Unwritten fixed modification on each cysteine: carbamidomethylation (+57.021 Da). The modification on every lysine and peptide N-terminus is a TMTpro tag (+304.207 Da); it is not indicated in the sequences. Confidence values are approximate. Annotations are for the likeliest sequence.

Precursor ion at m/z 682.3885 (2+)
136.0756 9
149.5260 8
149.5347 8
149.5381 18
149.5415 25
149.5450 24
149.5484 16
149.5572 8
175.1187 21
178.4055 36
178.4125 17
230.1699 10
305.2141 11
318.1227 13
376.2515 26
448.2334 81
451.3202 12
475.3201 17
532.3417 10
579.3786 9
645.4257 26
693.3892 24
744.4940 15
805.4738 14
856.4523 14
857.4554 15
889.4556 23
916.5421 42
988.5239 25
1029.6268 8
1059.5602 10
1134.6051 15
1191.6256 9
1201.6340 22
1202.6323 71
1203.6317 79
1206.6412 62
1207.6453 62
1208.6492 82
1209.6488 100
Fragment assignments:
175.1187 → y1
305.2141 → intact tag
318.1227 → y2-NH3
376.2515 → b1
448.2334 → y3
475.3201 → b2
532.3417 → b3
645.4257 → b4
744.4940 → b5
889.4556 → y8
916.5421 → b7
988.5239 → y9
1029.6268 → b8
Assignment: AVGLVGDLCR
Match probability: 0.99
Next best: none in contention
Formula: C52[13C]7H103N15[15N]2O17S | Explained intensity: 29% | Backbone bonds with an ion: 8 of 9 | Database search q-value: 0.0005 | Protein: Importin subunit beta-1 (KPNB1, Q14974) | Protein positions: 670-679 | Protein's organism: Homo sapiens | Neutral mass: 1362.762 Da | Termini: one end was not made by the enzyme

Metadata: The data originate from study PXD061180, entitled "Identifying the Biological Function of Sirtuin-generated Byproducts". Sample origin: Homo sapiens. Conditions of this sample: strain: HCT116; material: cell lysate; extract: soluble fraction after 48-58 °C heat gradient; multiplexed treatments: water control, O-acetyl-ADP-ribose, ADP-ribose, nicotinamide, NAD, AMP (1 mM each). The peptides come from proteins digested with trypsin. Which instrument and fragmentation? Orbitrap Fusion Lumos and HCD.